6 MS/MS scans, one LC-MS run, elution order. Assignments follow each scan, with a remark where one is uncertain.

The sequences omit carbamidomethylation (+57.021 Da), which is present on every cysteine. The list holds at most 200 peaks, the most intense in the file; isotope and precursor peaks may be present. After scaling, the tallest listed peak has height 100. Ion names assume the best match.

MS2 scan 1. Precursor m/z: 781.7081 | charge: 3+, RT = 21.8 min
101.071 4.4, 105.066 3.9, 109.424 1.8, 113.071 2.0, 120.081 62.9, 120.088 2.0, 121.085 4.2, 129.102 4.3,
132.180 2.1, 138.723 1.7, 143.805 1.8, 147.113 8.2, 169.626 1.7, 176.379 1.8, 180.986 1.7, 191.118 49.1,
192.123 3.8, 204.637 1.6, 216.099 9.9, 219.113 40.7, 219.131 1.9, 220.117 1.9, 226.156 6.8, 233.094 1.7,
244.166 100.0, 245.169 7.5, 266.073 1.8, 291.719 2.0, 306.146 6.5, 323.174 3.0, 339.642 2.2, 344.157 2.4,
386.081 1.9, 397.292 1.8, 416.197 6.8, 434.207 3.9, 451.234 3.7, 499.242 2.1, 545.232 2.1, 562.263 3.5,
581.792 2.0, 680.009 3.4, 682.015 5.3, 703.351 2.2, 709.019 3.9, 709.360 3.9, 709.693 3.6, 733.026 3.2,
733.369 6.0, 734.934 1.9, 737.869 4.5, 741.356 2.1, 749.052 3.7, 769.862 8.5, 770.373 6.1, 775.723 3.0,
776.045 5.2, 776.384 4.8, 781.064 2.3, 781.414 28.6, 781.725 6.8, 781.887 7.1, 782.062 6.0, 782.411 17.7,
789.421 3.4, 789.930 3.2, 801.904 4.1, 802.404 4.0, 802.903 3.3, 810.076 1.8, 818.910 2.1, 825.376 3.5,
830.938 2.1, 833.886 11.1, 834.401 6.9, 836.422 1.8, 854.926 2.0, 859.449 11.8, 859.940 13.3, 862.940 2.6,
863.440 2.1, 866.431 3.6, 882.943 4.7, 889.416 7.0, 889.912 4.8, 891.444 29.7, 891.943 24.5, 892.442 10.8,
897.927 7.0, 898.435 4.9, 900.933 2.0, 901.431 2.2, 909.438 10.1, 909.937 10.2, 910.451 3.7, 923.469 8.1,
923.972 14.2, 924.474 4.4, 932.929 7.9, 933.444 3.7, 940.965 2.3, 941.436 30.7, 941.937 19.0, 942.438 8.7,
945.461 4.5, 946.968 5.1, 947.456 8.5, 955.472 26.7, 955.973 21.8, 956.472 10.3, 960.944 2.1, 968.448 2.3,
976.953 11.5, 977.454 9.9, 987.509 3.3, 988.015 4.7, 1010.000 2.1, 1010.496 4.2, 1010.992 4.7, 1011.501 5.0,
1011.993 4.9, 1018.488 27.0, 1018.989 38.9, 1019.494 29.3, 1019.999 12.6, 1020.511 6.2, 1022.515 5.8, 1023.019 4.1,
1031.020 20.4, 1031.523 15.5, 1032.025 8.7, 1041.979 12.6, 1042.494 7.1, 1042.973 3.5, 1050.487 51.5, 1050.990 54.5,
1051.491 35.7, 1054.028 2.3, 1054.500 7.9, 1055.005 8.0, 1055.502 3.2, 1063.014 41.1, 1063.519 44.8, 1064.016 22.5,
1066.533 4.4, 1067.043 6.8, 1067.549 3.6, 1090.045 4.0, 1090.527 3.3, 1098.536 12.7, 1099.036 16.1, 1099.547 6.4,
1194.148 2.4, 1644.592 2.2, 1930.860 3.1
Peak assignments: 147.113 [y(1) +K], 244.166 [y(2) +P], 789.421 [y(13)(2+)], 862.940 [y(14)(2+) +M(ox)], 891.444 [y(15)(2+) +G], 955.472 [y(16)(2+) +Q], 1063.014 [y(18)(2+) +SQ], 709.019 [y(18)(3+)], 1098.536 [y(19)(2+) +A], 219.113 [b(2) +FA], 306.146 [b(3) +S], 434.207 [b(4) +Q], 562.263 [b(5) +Q], 1050.487 [b(18)(2+)], 129.102 [y(1)-H2O], 226.156 [y(2)-H2O], 830.938 [y(14)-CH4SO(2+)], 859.449 [y(15)-CH4SO(2+)], 923.469 [y(16)-CH4SO(2+)], 946.968 [y(16)-NH3(2+)], 1010.496 [y(17)-H2O(2+)], 1031.020 [y(18)-CH4SO(2+)], 1054.500 [y(18)-NH3(2+)], 1066.533 [y(19)-CH4SO(2+)], 416.197 [b(4)-H2O], 545.232 [b(5)-NH3], 1041.979 [b(18)-NH3(2+)], 191.118 [a(2)], 775.723 [prec-H2O(3+)], 776.045 [prec-NH3(3+)], 216.099 [internal-SQ], 344.157 [internal-SQQ], 101.071 [Imm-Q], 120.081 [Imm-F], 121.085 [Imm-F 13C], 192.123 [a(2) 13C], 220.117 [b(2) 13C], 245.169 [y(2) 13C], 709.360 [y(18)(3+) 13C], 709.693 [y(18)(3+) 13C2], 776.384 [prec-NH3(3+) 13C], 863.440 [y(14)(2+) 13C], 891.943 [y(15)(2+) 13C], 892.442 [y(15)(2+) 13C2], 923.972 [y(16)-CH4SO(2+) 13C], 924.474 [y(16)-CH4SO(2+) 13C2], 955.973 [y(16)(2+) 13C], 956.472 [y(16)(2+) 13C2], 1010.992 [y(17)-H2O(2+) 13C], 1011.501 [y(17)-H2O(2+) 13C2], 1031.523 [y(18)-CH4SO(2+) 13C], 1032.025 [y(18)-CH4SO(2+) 13C2], 1050.990 [b(18)(2+) 13C], 1051.491 [b(18)(2+) 13C2], 1055.005 [y(18)-NH3(2+) 13C], 1055.502 [y(18)-NH3(2+) 13C2], 1063.519 [y(18)(2+) 13C], 1064.016 [y(18)(2+) 13C2], 1067.043 [y(19)-CH4SO(2+) 13C], 1067.549 [y(19)-CH4SO(2+) 13C2], 1099.036 [y(19)(2+) 13C], 1099.547 [y(19)(2+) 13C2]
Match: FASQQGM(ox)TAYGTRRHLYDPK
Probability correct: 90%
Elemental formula: C102H155N31O31S | Monoisotopic mass: 2342.1226 Da | Matched intensity: 62% | From protein: Calponin-1 (CNN1, P51911) | Location: 173-192

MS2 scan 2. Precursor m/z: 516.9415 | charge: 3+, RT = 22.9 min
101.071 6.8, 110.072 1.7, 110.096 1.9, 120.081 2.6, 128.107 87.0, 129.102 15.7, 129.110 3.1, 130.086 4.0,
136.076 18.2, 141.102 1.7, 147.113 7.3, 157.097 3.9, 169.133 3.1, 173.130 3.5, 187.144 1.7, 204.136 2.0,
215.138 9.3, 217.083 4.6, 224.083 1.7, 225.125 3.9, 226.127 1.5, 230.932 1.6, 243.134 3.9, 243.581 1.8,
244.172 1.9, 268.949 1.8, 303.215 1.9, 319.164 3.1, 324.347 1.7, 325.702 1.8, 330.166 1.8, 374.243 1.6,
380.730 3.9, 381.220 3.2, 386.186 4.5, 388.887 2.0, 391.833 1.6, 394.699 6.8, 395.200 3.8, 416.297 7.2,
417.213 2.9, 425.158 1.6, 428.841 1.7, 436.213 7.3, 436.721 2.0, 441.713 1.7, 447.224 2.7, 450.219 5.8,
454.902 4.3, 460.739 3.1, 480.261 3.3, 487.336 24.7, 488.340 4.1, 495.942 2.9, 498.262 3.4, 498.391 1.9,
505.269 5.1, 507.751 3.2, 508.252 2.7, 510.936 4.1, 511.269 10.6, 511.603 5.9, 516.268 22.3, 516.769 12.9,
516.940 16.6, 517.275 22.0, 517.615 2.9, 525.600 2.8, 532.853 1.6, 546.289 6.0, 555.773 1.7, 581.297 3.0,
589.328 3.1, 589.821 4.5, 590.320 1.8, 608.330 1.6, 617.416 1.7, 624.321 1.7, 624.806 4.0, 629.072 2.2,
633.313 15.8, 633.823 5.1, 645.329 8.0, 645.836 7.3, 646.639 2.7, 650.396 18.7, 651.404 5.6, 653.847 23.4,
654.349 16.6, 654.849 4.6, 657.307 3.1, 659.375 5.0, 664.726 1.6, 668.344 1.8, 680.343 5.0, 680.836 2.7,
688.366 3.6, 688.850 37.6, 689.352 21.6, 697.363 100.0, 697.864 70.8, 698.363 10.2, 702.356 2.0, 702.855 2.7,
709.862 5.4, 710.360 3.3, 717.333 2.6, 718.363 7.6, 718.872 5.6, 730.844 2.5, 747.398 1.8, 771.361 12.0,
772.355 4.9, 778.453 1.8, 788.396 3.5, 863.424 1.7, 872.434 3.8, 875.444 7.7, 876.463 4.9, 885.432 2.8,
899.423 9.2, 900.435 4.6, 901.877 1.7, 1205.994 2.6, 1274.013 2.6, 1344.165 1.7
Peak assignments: 147.113 [y(1) +K], 303.215 [y(2) +R], 416.297 [y(3) +L], 487.336 [y(4) +A], 244.172 [y(4)(2+)], 650.396 [y(5) +Y], 325.702 [y(5)(2+)], 778.453 [y(6) +Q], 511.269 [y(8)(2+) +EN], 589.328 [y(9)(2+) +R], 653.847 [y(10)(2+) +E], 697.363 [y(11)(2+) +S], 243.134 [b(2) +(ac)-LS], 771.361 [b(6)], 386.186 [b(6)(2+)], 899.423 [b(7) +Q], 450.219 [b(7)(2+)], 129.102 [y(1)-H2O], 130.086 [y(1)-NH3], 381.220 [y(6)-NH3(2+)], 645.329 [y(10)-NH3(2+)], 688.366 [y(11)-H2O(2+)], 688.850 [y(11)-NH3(2+)], 225.125 [b(2)-H2O], 128.107 [a(1)], 215.138 [a(2)], 510.936 [prec-H2O(3+)], 516.940 [prec(3+)], 217.083 [internal-SE], 101.071 [Imm-Q], 136.076 [Imm-Y], 129.110 [a(1) 13C], 226.127 [b(2)-H2O 13C], 488.340 [y(4) 13C], 517.275 [prec(3+) 13C], 645.836 [y(10)-NH3(2+) 13C], 651.404 [y(5) 13C], 654.349 [y(10)(2+) 13C], 654.849 [y(10)(2+) 13C2], 689.352 [y(11)-NH3(2+) 13C], 697.864 [y(11)(2+) 13C], 698.363 [y(11)(2+) 13C2]
Match: (ac)-LSERENQYALRK
Probability correct: 99%
Elemental formula: C66H109N21O22 | Monoisotopic mass: 1547.8056 Da | Matched intensity: 68% | From protein: Laminin subunit alpha-4 (LAMA4, Q16363) | Location: 325-336

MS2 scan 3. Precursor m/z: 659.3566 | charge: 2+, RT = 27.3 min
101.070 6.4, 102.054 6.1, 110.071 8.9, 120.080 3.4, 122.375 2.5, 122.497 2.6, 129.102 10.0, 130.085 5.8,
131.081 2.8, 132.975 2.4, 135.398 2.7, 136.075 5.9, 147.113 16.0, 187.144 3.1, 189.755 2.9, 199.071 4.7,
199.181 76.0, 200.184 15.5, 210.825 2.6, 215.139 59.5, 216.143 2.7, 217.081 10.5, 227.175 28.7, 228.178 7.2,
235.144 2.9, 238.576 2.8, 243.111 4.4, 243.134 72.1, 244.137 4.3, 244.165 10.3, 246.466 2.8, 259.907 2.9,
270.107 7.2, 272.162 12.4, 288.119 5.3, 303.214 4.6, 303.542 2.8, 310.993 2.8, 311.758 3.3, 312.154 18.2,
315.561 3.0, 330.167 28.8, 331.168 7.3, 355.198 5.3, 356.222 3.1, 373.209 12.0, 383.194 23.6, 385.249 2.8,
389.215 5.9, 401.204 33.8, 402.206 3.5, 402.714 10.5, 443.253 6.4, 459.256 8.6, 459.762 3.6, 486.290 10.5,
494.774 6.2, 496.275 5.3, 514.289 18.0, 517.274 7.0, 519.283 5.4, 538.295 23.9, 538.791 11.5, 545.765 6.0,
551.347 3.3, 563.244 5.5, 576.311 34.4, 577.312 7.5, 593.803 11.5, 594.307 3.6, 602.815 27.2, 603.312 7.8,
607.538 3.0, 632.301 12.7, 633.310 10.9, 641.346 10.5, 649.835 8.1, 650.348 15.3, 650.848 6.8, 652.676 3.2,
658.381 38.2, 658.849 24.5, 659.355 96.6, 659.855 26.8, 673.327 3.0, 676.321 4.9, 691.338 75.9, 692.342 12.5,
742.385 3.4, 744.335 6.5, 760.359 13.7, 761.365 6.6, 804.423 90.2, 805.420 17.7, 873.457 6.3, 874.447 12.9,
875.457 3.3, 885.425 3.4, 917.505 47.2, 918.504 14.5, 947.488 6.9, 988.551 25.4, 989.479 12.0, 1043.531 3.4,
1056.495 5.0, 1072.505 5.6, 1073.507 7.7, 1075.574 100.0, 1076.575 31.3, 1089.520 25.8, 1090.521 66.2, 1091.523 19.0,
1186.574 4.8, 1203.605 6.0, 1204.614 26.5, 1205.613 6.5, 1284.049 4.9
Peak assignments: 147.113 [y(1) +K], 303.214 [y(2) +R], 519.283 [y(4) +SE], 576.311 [y(5) +G], 691.338 [y(6) +D], 804.423 [y(7) +L], 402.714 [y(7)(2+)], 917.505 [y(8) +L], 459.256 [y(8)(2+)], 988.551 [y(9) +A], 494.774 [y(9)(2+)], 1075.574 [y(10) +S], 538.295 [y(10)(2+)], 1204.614 [y(11) +E], 602.815 [y(11)(2+)], 243.134 [b(2) +IE], 330.167 [b(3) +S], 401.204 [b(4) +A], 514.289 [b(5) +L], 129.102 [y(1)-H2O], 130.085 [y(1)-NH3], 673.327 [y(6)-H2O], 593.803 [y(11)-H2O(2+)], 312.154 [b(3)-H2O], 383.194 [b(4)-H2O], 496.275 [b(5)-H2O], 215.139 [a(2)], 373.209 [a(4)], 486.290 [a(5)], 650.348 [prec-H2O(2+)], 659.355 [prec(2+)], 199.071 [internal-ES-H2O], 199.181 [internal-LL-CO], 217.081 [internal-ES], 227.175 [internal-LL], 270.107 [internal-ESA-H2O], 272.162 [internal-SAL], 288.119 [internal-ESA], 102.054 [Imm-E], 200.184 [internal-LL-CO 13C], 216.143 [a(2) 13C], 228.178 [internal-LL 13C], 244.137 [b(2) 13C], 331.168 [b(3) 13C], 402.206 [b(4) 13C], 459.762 [y(8)(2+) 13C], 577.312 [y(5) 13C], 594.307 [y(11)-H2O(2+) 13C], 603.312 [y(11)(2+) 13C], 650.848 [prec-H2O(2+) 13C], 659.855 [prec(2+) 13C], 692.342 [y(6) 13C], 805.420 [y(7) 13C], 918.504 [y(8) 13C], 1076.575 [y(10) 13C], 1205.613 [y(11) 13C]
Match: IESALLDGSERK
Probability correct: 99%
Elemental formula: C55H96N16O21 | Monoisotopic mass: 1316.6936 Da | Matched intensity: 72% | From protein: Nidogen-2 (NID2, Q14112) | Location: 1210-1221

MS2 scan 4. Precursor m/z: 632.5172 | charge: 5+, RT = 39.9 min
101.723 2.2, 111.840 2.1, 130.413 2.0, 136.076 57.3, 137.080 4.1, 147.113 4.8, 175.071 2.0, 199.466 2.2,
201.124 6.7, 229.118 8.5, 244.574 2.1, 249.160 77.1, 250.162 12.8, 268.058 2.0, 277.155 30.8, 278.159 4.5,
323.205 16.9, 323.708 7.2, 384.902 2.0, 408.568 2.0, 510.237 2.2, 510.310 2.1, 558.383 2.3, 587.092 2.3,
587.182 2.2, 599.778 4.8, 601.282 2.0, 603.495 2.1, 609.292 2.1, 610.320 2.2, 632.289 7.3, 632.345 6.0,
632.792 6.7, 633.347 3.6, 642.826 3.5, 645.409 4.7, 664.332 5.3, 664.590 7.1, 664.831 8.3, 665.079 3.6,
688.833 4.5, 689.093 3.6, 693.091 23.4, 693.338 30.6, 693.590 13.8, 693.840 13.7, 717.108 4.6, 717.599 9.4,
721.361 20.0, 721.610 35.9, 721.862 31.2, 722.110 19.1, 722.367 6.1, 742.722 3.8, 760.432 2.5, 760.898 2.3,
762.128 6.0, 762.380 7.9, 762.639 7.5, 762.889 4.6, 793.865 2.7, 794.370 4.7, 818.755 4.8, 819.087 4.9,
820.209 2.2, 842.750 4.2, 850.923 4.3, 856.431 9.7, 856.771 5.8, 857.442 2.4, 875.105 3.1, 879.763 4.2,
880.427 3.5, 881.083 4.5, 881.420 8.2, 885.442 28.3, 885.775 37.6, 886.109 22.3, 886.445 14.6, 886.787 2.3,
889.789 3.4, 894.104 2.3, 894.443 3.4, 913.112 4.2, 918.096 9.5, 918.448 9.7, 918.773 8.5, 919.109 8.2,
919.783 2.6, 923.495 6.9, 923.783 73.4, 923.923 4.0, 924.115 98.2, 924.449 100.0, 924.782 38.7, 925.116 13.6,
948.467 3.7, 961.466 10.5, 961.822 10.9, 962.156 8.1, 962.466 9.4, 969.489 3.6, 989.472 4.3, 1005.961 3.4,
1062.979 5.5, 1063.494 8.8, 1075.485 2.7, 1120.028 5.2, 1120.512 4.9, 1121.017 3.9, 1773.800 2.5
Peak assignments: 147.113 [y(1) +K], 645.409 [y(6)], 323.205 [y(6)(2+)], 760.432 [y(7) +D], 923.495 [y(8) +Y], 856.431 [y(21)(3+)], 885.442 [y(22)(3+) +S], 923.783 [y(23)(3+) +D], 277.155 [b(2) +IY], 249.160 [a(2)], 201.124 [internal-ID-CO], 229.118 [internal-ID], 136.076 [Imm-Y], 137.080 [Imm-Y 13C], 250.162 [a(2) 13C], 278.159 [b(2) 13C], 323.708 [y(6)(2+) 13C], 856.771 [y(21)(3+) 13C], 885.775 [y(22)(3+) 13C], 886.109 [y(22)(3+) 13C2], 886.445 [y(22)(3+) 13C3], 924.115 [y(23)(3+) 13C], 924.449 [y(23)(3+) 13C2], 924.782 [y(23)(3+) 13C3]
Match: IYIDSNNNPERFLRENPYYDSRVVGK
Probability correct: 90%
Elemental formula: C140H212N40O44 | Monoisotopic mass: 3157.5581 Da | Matched intensity: 55% | From protein: Clathrin heavy chain 1 (CLTC, Q00610) | Location: 882-907

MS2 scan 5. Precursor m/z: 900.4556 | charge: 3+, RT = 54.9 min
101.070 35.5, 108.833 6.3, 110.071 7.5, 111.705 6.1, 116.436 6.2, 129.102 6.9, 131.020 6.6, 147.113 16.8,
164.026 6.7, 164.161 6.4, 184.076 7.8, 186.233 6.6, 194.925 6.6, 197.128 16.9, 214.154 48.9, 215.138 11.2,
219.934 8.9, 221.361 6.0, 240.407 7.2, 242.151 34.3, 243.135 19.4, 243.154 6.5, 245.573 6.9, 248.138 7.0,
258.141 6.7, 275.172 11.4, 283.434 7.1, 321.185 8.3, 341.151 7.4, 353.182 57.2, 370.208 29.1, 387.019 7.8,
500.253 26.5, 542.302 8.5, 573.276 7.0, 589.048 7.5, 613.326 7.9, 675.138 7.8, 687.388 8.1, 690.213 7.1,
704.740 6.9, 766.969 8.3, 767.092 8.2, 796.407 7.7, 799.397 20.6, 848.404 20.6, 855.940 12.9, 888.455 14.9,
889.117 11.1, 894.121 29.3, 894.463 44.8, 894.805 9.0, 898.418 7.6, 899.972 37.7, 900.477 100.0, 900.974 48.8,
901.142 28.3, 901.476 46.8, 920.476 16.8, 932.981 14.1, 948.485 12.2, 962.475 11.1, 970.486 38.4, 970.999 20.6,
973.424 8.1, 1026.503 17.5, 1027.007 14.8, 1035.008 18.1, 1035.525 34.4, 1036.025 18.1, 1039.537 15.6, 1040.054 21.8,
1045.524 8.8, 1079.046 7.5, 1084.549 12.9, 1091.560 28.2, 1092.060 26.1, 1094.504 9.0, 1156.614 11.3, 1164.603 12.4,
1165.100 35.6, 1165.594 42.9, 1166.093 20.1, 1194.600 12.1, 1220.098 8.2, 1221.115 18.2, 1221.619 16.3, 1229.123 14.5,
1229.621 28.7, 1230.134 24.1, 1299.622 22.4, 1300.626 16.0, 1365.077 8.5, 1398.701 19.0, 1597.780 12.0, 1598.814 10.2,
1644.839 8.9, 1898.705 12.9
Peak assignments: 147.113 [y(1) +K], 275.172 [y(2) +Q], 848.404 [y(7)], 1299.622 [y(11)], 1398.701 [y(12) +V], 1597.780 [y(14) +AQ], 799.397 [y(14)(2+)], 855.940 [y(15)(2+) +L], 970.486 [y(17)(2+) +TQ], 1035.008 [y(18)(2+) +E], 1091.560 [y(19)(2+) +L], 1165.100 [y(20)(2+) +F], 1229.123 [y(21)(2+) +Q], 243.135 [b(2) +Q(deam)L], 129.102 [y(1)-H2O], 1026.503 [y(18)-NH3(2+)], 353.182 [b(3)-H2O], 500.253 [b(4)-H2O], 1598.814 [b(14)-NH3], 215.138 [a(2)], 101.070 [Imm-Q], 110.071 [Imm-H], 1027.007 [y(18)-NH3(2+) 13C], 1092.060 [y(19)(2+) 13C], 1165.594 [y(20)(2+) 13C], 1166.093 [y(20)(2+) 13C2], 1229.621 [y(21)(2+) 13C], 1300.626 [y(11) 13C]
Match: Q(deam)LQFLETQLAQVSQHVSDLEEQK
Probability correct: 80%
Runners-up: QLQFLETQLAQVSQHVSDLEEQK at M+1, 15%
From protein: FYVE and coiled-coil domain-containing protein 1 (FYCO1, Q9BQS8) | Location: 514-536

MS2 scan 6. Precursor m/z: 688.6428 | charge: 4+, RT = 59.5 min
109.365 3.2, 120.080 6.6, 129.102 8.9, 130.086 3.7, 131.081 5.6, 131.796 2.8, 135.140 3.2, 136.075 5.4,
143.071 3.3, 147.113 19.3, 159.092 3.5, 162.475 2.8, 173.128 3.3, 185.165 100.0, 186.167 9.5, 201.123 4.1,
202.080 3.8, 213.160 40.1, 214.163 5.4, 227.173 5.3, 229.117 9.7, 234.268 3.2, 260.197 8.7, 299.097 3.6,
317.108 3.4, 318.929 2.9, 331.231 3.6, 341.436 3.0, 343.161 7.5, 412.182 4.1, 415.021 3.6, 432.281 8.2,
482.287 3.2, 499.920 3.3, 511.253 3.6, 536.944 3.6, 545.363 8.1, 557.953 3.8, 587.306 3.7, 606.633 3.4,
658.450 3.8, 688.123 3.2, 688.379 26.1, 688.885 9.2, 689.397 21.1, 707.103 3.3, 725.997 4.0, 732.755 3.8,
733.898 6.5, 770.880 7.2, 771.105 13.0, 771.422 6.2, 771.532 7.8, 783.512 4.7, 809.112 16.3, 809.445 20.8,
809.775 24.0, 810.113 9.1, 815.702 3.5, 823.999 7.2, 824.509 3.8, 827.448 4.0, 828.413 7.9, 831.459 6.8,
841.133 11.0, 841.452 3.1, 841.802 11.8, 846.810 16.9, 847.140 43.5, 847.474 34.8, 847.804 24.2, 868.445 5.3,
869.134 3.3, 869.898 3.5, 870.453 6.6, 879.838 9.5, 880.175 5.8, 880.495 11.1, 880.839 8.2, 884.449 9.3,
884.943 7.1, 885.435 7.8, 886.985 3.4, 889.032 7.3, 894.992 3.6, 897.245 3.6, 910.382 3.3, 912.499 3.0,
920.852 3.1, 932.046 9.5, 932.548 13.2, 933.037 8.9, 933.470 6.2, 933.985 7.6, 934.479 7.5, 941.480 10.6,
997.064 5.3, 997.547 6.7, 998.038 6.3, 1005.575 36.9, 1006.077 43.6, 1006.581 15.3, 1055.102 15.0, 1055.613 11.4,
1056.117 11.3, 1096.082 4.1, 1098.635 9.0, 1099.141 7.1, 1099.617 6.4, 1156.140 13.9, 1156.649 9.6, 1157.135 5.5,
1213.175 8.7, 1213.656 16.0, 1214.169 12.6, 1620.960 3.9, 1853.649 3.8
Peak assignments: 147.113 [y(1) +K], 260.197 [y(2) +I], 331.231 [y(3) +A], 432.281 [y(4) +T], 545.363 [y(5) +L], 658.450 [y(6) +I], 771.532 [y(7) +L], 823.999 [y(14)(2+)], 932.046 [y(16)(2+) +SE], 1005.575 [y(17)(2+) +F], 1055.102 [y(18)(2+) +V], 1098.635 [y(19)(2+) +S], 732.755 [y(19)(3+)], 1156.140 [y(20)(2+) +N(deam)], 771.105 [y(20)(3+)], 1213.656 [y(21)(2+) +D], 847.140 [y(22)(3+) +L], 213.160 [b(2) +IV], 831.459 [b(22)(3+)], 129.102 [y(1)-H2O], 130.086 [y(1)-NH3], 997.064 [y(17)-NH3(2+)], 868.445 [b(15)-H2O(2+)], 185.165 [a(2)], 201.123 [internal-LD-CO], 227.173 [internal-LL], 229.117 [internal-LD], 120.080 [Imm-F], 186.167 [a(2) 13C], 214.163 [b(2) 13C], 847.474 [y(22)(3+) 13C], 847.804 [y(22)(3+) 13C2], 932.548 [y(16)(2+) 13C], 1006.077 [y(17)(2+) 13C], 1006.581 [y(17)(2+) 13C2], 1055.613 [y(18)(2+) 13C], 1056.117 [y(18)(2+) 13C2], 1099.141 [y(19)(2+) 13C], 1156.649 [y(20)(2+) 13C]
Match: IVLDN(deam)SVFSEHRNLQNLLILTAIK
Probability correct: 75%
Runners-up: IVLDNSVFSEHRNLQNLLILTAIK at M+1, 20%

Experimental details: organism=Homo sapiens. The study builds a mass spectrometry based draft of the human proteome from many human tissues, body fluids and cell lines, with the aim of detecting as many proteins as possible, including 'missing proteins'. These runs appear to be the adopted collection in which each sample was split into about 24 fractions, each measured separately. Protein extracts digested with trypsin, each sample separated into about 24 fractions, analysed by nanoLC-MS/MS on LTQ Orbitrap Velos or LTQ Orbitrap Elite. Proteins were digested with trypsin. Fragmentation used: HCD.